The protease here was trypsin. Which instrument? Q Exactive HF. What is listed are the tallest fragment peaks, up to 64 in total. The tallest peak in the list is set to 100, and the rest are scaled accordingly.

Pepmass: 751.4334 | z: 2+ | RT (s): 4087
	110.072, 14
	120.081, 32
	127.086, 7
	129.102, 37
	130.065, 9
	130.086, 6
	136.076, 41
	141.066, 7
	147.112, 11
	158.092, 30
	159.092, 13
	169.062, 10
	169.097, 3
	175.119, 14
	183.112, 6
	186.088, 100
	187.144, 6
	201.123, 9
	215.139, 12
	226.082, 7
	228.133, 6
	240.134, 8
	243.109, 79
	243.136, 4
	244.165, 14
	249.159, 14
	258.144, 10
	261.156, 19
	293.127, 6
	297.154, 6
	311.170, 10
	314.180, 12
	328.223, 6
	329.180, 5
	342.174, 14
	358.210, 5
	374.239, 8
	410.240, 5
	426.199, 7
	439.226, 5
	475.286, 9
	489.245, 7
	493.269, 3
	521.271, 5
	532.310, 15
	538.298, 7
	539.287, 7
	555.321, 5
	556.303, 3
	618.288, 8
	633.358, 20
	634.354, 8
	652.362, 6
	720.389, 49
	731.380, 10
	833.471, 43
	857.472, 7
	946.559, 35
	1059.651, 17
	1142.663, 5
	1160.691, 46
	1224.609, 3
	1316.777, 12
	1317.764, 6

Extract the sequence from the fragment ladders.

Neutral precursor mass: 1500.852 Da, from m/z 751.4334 at charge 2+.

The y series goes from the C-terminus, and its starting value is water plus a proton (19.018):
y1 147.112: +128.094 = K
y2 261.156: +114.044 = N
y3 374.239: +113.083 = L/I
y4 475.286: +101.047 = T
y5 532.310: +57.024 = G
y6 633.358: +101.048 = T
y7 720.389: +87.031 = S
y8 833.471: +113.082 = L/I
y9 946.559: +113.088 = L/I
y10 1059.651: +113.092 = L/I
y11 1160.691: +101.040 = T
y(n) 1316.777: +156.086 = a gap (could be R, or G + V, in either order)
Subtracting the last y ion from MH+: 185.08 = a gap (could be A + N, or G + Q, in either order)

b series, read from the N-terminus, starting from a proton (1.007):
b2 186.088: +185.081 = a gap (could be A + N, or G + Q, in either order)
b3 243.109: +57.021 = G
b4 342.174: +99.065 = V
b6 556.303: +214.129 = a gap (could be L/I + T, in either order)

Putting the steps together: [gap 185.081]GVTLLLSTGTLNK. This is not a full sequence. Read L as L or I.

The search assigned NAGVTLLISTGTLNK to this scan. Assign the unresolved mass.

The gap of 185.081 is NA, calculated 185.080.
The whole peptide comes to 1500.851 Da, against 1500.852 measured.

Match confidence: 99%
Fragment ions: 186.088 [b2+], 243.109 [b3+], 720.389 [y7+], 1160.691 [y11+], 833.471 [y8+], 129.102 [y1-H2O+], 946.559 [y9+], 158.092 [a2+], 633.358 [y6+], 261.156 [y2+], 1059.651 [y10+], 532.310 [y5+], 342.174 [b4+], 1316.777 [y13+], 314.180 [a4+], 215.139 [int(TL)], 147.112 [y1+], 311.170 [int(TLN-H2O)], 169.062 [b2-NH3+], 258.144 [int(GVT)], 475.286 [y4+], 201.123 [int(VT)], 374.239 [y3+], 240.134 [int(GVT-H2O)], 226.082 [b3-NH3+], 539.287 [b6-NH3+], 538.298 [b6-H2O+], 426.199 [b5-NH3+], 187.144 [int(TL-CO)], 328.223 [int(TLL)], 652.362 [b7-NH3+], 228.133 [int(LN)], 183.112 [int(VT-H2O)], 130.086 [y1-NH3+], 1142.663 [y11-H2O+], 329.180 [int(TLN)], 556.303 [b6+]